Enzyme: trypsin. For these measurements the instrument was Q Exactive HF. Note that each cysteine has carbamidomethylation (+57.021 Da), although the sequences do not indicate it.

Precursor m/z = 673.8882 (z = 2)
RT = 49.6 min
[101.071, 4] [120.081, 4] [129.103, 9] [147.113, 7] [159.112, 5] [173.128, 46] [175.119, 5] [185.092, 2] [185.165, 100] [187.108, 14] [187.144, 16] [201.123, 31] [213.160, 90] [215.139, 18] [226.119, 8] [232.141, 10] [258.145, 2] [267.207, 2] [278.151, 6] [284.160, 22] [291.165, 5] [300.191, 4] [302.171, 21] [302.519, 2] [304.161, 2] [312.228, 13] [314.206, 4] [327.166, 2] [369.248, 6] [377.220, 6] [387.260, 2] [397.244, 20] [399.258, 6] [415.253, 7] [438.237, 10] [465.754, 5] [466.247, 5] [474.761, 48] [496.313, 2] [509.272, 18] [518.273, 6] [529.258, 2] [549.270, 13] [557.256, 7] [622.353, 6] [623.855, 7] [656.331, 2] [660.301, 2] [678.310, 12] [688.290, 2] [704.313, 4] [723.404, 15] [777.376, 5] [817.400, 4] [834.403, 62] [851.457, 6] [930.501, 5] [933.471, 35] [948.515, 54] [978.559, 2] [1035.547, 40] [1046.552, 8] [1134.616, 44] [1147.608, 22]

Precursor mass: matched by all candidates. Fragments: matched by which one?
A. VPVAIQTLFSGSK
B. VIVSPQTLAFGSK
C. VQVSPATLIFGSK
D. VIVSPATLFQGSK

B
b and y ions matched: 2 for A, 16 for B, 3 for C and 12 for D.

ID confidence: confident, 99%
Fragment matches:
Imm-Q 101.071
Imm-F 120.081
y1-H2O 129.103
y1 147.113
int. VS-CO 159.112
int. SP 185.092
a2 185.165
int. VS 187.108
int. TL-CO 187.144
b2 213.160
int. TL 215.139
int. PQ 226.119
int. VSP 284.160
y3 291.165
int. IVS 300.191
b3 312.228
int. PQT 327.166
int. IVSP 397.244
b4 399.258
y4 438.237
y9-H2O 2+ 465.754
y9-NH3 2+ 466.247
y9 2+ 474.761
b5 496.313
y5 509.272
y10 2+ 518.273
y6 622.353
y7 723.404
y8 851.457
y9-H2O 930.501
y9 948.515
y10 1035.547
y11 1134.616